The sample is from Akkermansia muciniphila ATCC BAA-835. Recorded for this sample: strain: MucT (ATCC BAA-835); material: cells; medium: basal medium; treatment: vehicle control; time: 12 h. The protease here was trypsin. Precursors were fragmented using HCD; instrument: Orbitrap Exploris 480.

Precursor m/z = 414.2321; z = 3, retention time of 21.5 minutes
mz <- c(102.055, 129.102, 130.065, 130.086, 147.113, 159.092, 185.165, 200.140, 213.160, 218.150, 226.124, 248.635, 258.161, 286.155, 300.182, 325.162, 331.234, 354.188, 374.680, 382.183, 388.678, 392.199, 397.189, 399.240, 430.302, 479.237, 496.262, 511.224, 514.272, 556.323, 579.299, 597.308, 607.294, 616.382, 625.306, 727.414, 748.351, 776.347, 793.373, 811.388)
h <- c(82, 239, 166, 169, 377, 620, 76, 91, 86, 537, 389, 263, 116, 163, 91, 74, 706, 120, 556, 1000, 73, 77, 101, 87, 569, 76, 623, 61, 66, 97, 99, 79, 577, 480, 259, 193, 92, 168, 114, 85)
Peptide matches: {"EGRGPQWVLAK": "99%"}
Modified residues: none; Calculated mass: 1239.6724 Da; Backbone bonds with an ion: 6 of 10; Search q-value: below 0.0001; Measured neutral mass: 1239.674 Da
Labelled peaks:
a1 102.06
y1-H2O 129.10
y1-NH3 130.09
y1 147.11
W immonium 159.09
int. VL-CO 185.17
y2-H2O 200.14
int. VL 213.16
y2 218.15
int. WV-CO 258.16
int. WV 286.16
y5-NH3++ 300.18
b3-H2O 325.16
y3 331.23
b4-H2O 382.18
b7-H2O++ 397.19
int. WVL 399.24
y4 430.30
b5-H2O 479.24
y10++ 556.32
a6 597.31
b6-H2O 607.29
y5 616.38
b6 625.31
y6-NH3 727.41
b7-H2O 793.37
b7 811.39